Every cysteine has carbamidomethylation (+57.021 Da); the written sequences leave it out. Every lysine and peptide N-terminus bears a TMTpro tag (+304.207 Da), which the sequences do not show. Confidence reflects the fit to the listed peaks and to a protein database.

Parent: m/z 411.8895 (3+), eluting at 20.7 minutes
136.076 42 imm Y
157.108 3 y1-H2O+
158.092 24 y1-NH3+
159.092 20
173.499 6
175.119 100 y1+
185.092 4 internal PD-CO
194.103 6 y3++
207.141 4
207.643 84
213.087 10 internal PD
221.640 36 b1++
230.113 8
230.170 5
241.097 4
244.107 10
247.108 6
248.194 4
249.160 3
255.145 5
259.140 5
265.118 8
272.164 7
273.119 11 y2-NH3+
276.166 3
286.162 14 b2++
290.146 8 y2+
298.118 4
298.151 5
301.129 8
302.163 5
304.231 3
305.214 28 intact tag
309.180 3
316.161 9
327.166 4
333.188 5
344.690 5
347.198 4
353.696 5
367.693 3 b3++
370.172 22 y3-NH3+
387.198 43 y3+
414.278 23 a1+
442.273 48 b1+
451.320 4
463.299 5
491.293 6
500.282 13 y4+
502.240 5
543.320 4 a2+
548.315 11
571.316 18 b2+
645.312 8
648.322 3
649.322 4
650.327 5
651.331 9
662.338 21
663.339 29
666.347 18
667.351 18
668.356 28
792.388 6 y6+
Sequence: HEYLPDR
How sure: confident
Modifications: only the fixed ones
Bonds covered: 6 of 6
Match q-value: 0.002
Protein: Ankyrin 3 (Ank3, A0ABK0M8U1)
Residues: 3211-3217
Organism: Rattus norvegicus
Residues the ladder does not order: none

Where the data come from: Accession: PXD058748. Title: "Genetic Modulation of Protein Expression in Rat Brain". organism=Rattus norvegicus. Sample conditions: material: whole brain. Peptides were produced with trypsin as the protease. Instrument: Orbitrap Fusion; fragmentation: HCD.